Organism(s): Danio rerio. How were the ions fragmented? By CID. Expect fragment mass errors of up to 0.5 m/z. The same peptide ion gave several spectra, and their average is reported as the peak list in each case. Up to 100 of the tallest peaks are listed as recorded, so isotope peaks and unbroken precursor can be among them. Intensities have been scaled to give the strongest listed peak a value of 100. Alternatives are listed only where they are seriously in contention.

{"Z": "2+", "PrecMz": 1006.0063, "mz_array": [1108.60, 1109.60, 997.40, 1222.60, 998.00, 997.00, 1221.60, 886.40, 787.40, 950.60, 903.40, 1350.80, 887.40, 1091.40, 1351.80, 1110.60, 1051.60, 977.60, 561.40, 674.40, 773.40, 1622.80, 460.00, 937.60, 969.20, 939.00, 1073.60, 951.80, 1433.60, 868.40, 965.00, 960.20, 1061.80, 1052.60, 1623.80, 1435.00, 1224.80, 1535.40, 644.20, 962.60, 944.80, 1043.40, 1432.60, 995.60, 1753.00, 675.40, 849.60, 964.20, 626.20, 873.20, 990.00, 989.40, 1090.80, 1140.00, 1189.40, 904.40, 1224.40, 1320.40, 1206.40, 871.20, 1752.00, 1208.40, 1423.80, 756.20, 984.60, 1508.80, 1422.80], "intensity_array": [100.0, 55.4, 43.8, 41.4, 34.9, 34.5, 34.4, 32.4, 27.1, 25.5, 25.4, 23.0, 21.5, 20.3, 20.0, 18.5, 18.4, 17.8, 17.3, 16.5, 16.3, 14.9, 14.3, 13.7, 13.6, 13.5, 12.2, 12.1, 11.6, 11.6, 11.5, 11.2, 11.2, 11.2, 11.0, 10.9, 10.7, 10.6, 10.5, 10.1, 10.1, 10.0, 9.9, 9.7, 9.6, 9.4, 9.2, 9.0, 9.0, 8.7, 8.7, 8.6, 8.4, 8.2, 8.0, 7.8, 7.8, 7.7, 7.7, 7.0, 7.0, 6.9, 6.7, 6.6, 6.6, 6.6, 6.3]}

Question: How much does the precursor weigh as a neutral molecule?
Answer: A neutral mass of 2009.998 Da follows from (m/z − 1.00728) × 2.

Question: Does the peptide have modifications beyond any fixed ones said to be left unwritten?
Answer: None to report.

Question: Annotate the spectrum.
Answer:
1108.60,y10
1109.60,y10 M+1
997.40,precursor-H2O^2
1221.60,y11
886.40,b8-NH3
787.40,y7
950.60,y8
903.40,b8
1350.80,y12
887.40,b8-NH3 M+1
1351.80,y12 M+1
1051.60,y9
561.40,y5
674.40,y6
773.40,b7-NH3
1622.80,y15
1433.60,b13-NH3
1052.60,y9 M+1
1623.80,y15 M+1
644.20,b6-NH3
1043.40,b10-H2O
1432.60,b13-H2O
675.40,y6 M+1
904.40,b8 M+1
1224.40,b11
1320.40,b12-NH3
1206.40,b11-H2O
1752.00,y16
1508.80,y14
1422.80,a13

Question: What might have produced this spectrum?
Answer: MQENSAELGTYLLTELAK, probability 0.99

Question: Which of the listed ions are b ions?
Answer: b8 and b11.

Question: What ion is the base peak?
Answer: At m/z 1108.60 the ion is y10, which denotes the last 10 residues (GTYLLTELAK), charge 1+.